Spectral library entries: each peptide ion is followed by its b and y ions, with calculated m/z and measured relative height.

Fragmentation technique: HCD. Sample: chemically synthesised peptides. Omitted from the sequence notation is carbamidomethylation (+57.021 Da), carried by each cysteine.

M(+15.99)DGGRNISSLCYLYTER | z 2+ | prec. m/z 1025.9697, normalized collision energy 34
894.939 <100> "y15++"; 175.119 <25> "y1+"; 1291.599 <14> "y10+";
952.452 <9> "y16++"; 1204.567 <8> "y9+"; 1004.451 <7> "y7+";
844.420 <6> "y6+"; 568.273 <6> "y4+"; 1518.726 <6> "y12+";
405.209 <6> "y3+"; 1117.535 <6> "y8+"; 1404.683 <5> "y11+";
681.357 <4> "y5+"; 304.162 <4> "y2+"; 1370.583 <2> "b12+"

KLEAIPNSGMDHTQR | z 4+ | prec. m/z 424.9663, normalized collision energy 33
175.119 <100> "y1+"; 442.266 <60> "b4+"; 404.225 <48> "y3+";
555.350 <32> "b5+"; 541.284 <32> "y4+"; 466.206 <31> "y8++";
422.690 <19> "y7++"; 656.311 <18> "y5+"; 303.178 <17> "y2+";
381.505 <17> "y10+++"; 371.229 <14> "b3+"; 383.727 <11> "b7++";
271.146 <11> "y4++"; 242.186 <10> "b2+"; 931.405 <10> "y8+";
523.228 <10> "y9++"; 571.754 <9> "y10++"; 328.659 <8> "y5++";
844.373 <7> "y7+"; 1045.448 <6> "y9+"; 394.179 <6> "y6++";
787.352 <5> "y6+"; 311.140 <4> "y8+++"; 181.100 <3> "y4+++";
427.243 <2> "b8++"

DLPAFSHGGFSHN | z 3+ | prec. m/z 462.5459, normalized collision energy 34
530.733 <100> "y10++"; 579.260 <72> "y11++"; 378.165 <67> "y7++";
495.215 <66> "y9++"; 618.263 <62> "y6+"; 229.118 <50> "b2+";
270.120 <50> "y2+"; 133.061 <49> "y1+"; 421.681 <45> "y8++";
504.220 <25> "y4+"; 561.242 <24> "y5+"; 755.322 <23> "y7+";
357.152 <22> "y3+"; 842.354 <20> "y8+"; 989.422 <12> "y9+";
1060.459 <4> "y10+"; 441.709 <3> "b9++"; 326.171 <2> "b3+";
252.614 <2> "y4++"; 384.687 <1> "b7++"; 309.635 <1> "y6++"

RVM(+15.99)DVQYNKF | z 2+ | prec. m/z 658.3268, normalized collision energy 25
1022.472 <100> "b8+"; 745.366 <89> "b6+"; 908.429 <67> "b7+";
294.181 <34> "y2+"; 617.308 <33> "b5+"; 518.239 <30> "b4+";
798.414 <21> "y6+"; 408.224 <12> "y3+"; 571.287 <11> "y4+";
575.787 <10> "b9++"; 454.718 <8> "b7++"; 373.187 <7> "b6++";
403.212 <6> "b3+"; 1150.567 <5> "b9+"; 699.346 <4> "y5+";
166.086 <4> "y1+"; 256.177 <3> "b2+"; 511.740 <3> "b8++"

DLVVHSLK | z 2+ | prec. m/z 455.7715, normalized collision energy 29
682.425 <100> "y6+"; 583.356 <84> "y5+"; 229.118 <77> "b2+";
147.113 <62> "y1+"; 484.288 <38> "y4+"; 341.716 <35> "y6++";
328.187 <23> "b3+"; 347.229 <20> "y3+"; 260.197 <15> "y2+";
651.346 <7> "b6+"; 564.314 <4> "b5+"; 427.255 <3> "b4+";
292.182 <2> "y5++"; 326.177 <2> "b6++"

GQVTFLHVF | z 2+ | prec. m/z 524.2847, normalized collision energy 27
186.087 <100> "b2+"; 763.414 <68> "y6+"; 862.482 <58> "y7+";
402.214 <22> "y3+"; 662.366 <20> "y5+"; 285.156 <17> "b3+";
515.298 <14> "y4+"; 166.086 <6> "y1+"; 386.203 <4> "b4+";
265.155 <3> "y2+"; 783.415 <2> "b7+"; 431.745 <2> "y7++";
882.483 <2> "b8+"; 382.211 <2> "y6++"; 331.687 <1> "y5++";
533.272 <1> "b5+"; 646.356 <1> "b6+"; 495.774 <1> "y8++";
392.211 <1> "b7++"; 441.745 <1> "b8++"

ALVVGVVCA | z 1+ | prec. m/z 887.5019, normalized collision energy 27
539.355 <100> "b6+"; 440.287 <71> "b5+"; 638.424 <26> "b7+";
284.197 <24> "b3+"; 250.086 <23> "y2+"; 349.154 <17> "y3+";
604.312 <14> "y6+"; 383.265 <13> "b4+"; 505.244 <9> "y5+";
798.454 <5> "b8+"; 185.128 <5> "b2+"; 448.222 <3> "y4+";
703.381 <3> "y7+"

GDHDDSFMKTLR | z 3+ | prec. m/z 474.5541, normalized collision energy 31
517.346 <100> "y4+"; 389.251 <93> "y3+"; 648.386 <43> "y5+";
441.747 <40> "y7++"; 556.774 <38> "y9++"; 175.119 <34> "y1+";
627.201 <28> "b6+"; 625.303 <25> "y10++"; 774.269 <22> "b7+";
540.168 <20> "b5+"; 324.697 <18> "y5++"; 288.203 <16> "y2+";
259.176 <16> "y4++"; 310.115 <11> "b3+"; 425.142 <9> "b4+";
499.260 <9> "y8++"; 905.309 <7> "b8+"; 398.231 <7> "y6++";
795.455 <5> "y6+"; 173.056 <4> "b2+"; 314.104 <3> "b6++";
997.514 <2> "y8+"

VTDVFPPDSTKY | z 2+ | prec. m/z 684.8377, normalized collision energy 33
807.388 <100> "y7+"; 316.150 <42> "b3+"; 954.457 <25> "y8+";
201.123 <13> "b2+"; 710.336 <13> "y6+"; 415.219 <9> "b4+";
1168.552 <8> "y10+"; 404.198 <5> "y7++"; 182.081 <4> "y1+";
1053.525 <3> "y9+"; 310.176 <3> "y2+"; 562.287 <2> "b5+";
1269.600 <2> "y11+"; 613.283 <2> "y5+"